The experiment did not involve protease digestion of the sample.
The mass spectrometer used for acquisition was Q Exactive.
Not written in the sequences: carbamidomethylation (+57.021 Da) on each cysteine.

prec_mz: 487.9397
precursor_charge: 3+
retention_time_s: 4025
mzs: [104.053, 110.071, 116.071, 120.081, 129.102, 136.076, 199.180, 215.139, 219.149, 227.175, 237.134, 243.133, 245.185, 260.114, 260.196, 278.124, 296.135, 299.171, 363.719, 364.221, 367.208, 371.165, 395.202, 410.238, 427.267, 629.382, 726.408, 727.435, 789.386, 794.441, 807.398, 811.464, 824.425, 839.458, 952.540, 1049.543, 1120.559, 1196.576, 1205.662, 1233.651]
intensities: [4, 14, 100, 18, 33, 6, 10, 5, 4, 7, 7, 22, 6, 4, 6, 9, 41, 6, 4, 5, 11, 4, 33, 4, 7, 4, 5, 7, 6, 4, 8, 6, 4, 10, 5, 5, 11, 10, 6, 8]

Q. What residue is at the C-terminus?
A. The residue is proline (P).

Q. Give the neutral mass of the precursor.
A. Take the m/z, subtract 1.00728, multiply what remains by 3, and you get 1460.797 Da.

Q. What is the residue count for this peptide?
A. Peptide length = 14 residues.

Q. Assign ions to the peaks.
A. y1 116.071; b3 296.135; b4 395.202; b8 807.398; b10 1049.543; b11 1120.559; b12 1233.651; y9-H2O 952.540; b3-H2O 278.124; b8-H2O 789.386; a4 367.208; a12 1205.662; internal LI-CO 199.180; internal LI 227.175; internal HV 237.134; internal NAL 299.171; internal KNAL 427.267; imm(H) 110.071

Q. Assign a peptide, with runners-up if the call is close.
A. ASHVPESVKNALIP
Conf.: 99%
Also possible: none found

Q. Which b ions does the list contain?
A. b3, b4, b8, b10, b11 and b12.

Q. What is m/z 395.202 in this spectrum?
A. The signal at m/z 395.202 is annotated b4: the first 4 residues (ASHV), charge 1+.

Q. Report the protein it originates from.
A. 3'(2'),5'-bisphosphate nucleotidase 1 (Bpnt1, Q9Z0S1), residues 295 to 308.

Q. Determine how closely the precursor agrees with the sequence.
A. The m/z should be 487.9402 in theory, so the error is -1.0 ppm.